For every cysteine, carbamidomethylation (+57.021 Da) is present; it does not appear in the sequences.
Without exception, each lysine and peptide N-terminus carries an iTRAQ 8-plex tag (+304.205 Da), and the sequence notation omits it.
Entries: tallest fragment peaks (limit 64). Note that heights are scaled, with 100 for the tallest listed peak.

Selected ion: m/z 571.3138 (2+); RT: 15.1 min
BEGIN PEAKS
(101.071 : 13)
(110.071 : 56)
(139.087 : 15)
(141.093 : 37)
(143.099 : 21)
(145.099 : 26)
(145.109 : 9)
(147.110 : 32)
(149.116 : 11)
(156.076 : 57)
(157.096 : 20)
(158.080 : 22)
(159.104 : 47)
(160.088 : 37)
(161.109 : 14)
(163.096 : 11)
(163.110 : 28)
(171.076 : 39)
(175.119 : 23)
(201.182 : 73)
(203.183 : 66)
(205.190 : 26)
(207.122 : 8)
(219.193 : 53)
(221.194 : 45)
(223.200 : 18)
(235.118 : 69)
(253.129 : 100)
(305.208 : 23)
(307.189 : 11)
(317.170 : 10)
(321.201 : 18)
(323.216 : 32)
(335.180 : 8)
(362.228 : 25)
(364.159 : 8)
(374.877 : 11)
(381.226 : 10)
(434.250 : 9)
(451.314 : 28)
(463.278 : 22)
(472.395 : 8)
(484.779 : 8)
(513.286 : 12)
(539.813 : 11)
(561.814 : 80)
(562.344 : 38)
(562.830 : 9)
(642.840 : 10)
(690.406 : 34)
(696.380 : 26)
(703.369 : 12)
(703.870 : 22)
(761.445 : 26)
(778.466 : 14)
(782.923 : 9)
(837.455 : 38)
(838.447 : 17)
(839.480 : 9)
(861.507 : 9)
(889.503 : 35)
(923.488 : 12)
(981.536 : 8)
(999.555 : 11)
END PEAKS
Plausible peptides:
1) GTVQAQPH (confidence 0.99)
Formula: C42[13C]7H80N15[15N]O15; Theoretical neutral mass: 1140.6194 Da; Error: -5.6 ppm; Explained intensity: 30%; Observed mass: 1140.613 Da; Cleavage: one end was not made by the enzyme
Ions assigned:
156.08  y1
253.13  y2
362.23  b1
463.28  b2
562.34  b3
690.41  b4
761.45  b5
889.50  b6
235.12  y2-H2O
364.16  y3-NH3
861.51  a6
101.07  immonium Q
110.07  immonium H

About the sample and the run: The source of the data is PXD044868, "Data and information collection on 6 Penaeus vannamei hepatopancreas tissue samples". Sample: Penaeus vannamei. The sample: material: hepatopancreas; treatment: white spot syndrome virus infection; time: 12 h post infection. Digestion was done with trypsin. Measured on Q Exactive HF.